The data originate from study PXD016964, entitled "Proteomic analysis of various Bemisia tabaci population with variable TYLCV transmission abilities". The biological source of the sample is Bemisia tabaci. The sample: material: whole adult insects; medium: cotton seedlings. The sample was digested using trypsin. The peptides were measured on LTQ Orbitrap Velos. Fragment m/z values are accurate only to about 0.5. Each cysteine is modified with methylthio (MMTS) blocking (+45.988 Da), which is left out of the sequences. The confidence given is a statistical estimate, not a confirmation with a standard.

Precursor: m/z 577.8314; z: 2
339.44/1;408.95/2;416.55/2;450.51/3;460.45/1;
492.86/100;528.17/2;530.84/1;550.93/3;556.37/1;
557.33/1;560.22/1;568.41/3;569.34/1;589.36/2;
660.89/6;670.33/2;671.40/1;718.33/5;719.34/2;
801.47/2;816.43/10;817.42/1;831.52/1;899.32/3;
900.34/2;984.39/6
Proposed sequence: VAPAPVAYAAPK, fairly high
PTMs: none
Elemental formula: C55H87N13O14
Error: -1.1 ppm
Cleavages seen: 2 of 11
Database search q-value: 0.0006
Source protein: Cuticle protein (BEMITA_LOCUS4222, A0A9P0EYW4)
Fragment annotation: 492.86 -> y10²⁺, 816.43 -> y8, 817.42 -> y8 M+1, 984.39 -> y10